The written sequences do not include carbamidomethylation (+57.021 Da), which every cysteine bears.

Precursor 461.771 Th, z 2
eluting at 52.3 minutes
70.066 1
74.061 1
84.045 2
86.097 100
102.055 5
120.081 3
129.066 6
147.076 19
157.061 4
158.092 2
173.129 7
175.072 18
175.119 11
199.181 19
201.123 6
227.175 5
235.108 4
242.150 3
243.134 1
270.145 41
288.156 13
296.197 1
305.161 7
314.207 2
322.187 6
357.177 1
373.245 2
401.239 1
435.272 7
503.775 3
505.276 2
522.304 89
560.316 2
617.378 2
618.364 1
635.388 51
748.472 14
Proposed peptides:
#1 SSLISLFR - 99%
Modified residues: none | Chemical formula: C42H71N11O12 | Calculated monoisotopic mass: 921.5284 Da | Intensity explained: 94% | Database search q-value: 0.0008 | Source protein: Uncharacterized protein slr1353 (slr1353, P42350) | Residues: 4-11 | Protein's organism: Synechocystis sp. | Specificity: one end was not made by the enzyme | Order not shown by the fragments: none
Fragment assignments:
mz,ion
175.119,y1
322.187,y2
435.272,y3
522.304,y4
635.388,y5
748.472,y6
175.072,b2
288.156,b3
401.239,b4
158.092,y1-17
305.161,y2-17
505.276,y4-17
617.378,y5-18
618.364,y5-17
157.061,b2-18
270.145,b3-18
147.076,a2
373.245,a4
173.129,int SL-28
199.181,int LI-28
201.123,int SL
227.175,int LI
296.197,int SLI-18
314.207,int SLI
86.097,immonium L/I
120.081,immonium F

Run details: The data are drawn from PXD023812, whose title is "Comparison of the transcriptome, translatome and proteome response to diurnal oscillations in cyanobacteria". This one is from Synechocystis sp. PCC 6803 substr. GT-I. The study asks why oscillating transcription under day-night cycles does not translate into oscillating protein levels in cyanobacteria. Synechocystis sp. PCC 6803 was grown in a turbidostat photobioreactor under an artificial sinusoidal day-night light regime and sampled at five diurnal time points in duplicate. The runs are the shotgun proteomics layer of a transcriptome, translatome and proteome comparison. Conditions of this sample: strain: PCC 6803 substrain GT-I; material: cells; medium: BG-11; setting: turbidostat photobioreactor, artificial day-night light regime, 7% CO2. Proteolytic enzyme: trypsin. Instrument used: Q Exactive HF. Fragmentation used: HCD.